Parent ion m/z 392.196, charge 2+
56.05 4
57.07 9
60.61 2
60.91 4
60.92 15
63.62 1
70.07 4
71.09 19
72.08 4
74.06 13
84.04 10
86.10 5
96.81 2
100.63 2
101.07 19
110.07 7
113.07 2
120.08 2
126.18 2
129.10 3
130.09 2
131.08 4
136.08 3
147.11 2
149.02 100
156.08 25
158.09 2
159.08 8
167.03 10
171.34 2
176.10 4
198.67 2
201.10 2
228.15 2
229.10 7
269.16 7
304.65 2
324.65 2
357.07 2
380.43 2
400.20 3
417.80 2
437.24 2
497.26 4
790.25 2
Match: TGQPMIH (very high, 99%)
PTMs: none
Cleavages seen: 5 of 6
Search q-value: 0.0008
Taxon: Rattus norvegicus
Termini: one end was not made by the enzyme
Order not shown by the fragments: T1-G2
Annotation:
156.08,y1
101.07,imm. Q
74.06,a1
84.04,imm. Q-NH3
159.08,b2
269.16,y2
110.07,imm. H
86.10,imm. L/I
70.07,imm. P
497.26,y4
131.08,a2
400.20,y3
304.65,y5-NH3 2+

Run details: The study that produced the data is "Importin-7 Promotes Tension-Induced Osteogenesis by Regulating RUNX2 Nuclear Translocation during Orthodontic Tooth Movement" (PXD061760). The sample is from Rattus norvegicus. The sample: material: bone marrow mesenchymal stem cells (lysate); pull-down: anti-IPO7 antibody; extract: immunoprecipitate. Cleavage enzyme: trypsin. What were the spectra measured on? Q Exactive. Processing: isotope clusters collapsed and converted to charge 1; other peaks left as measured.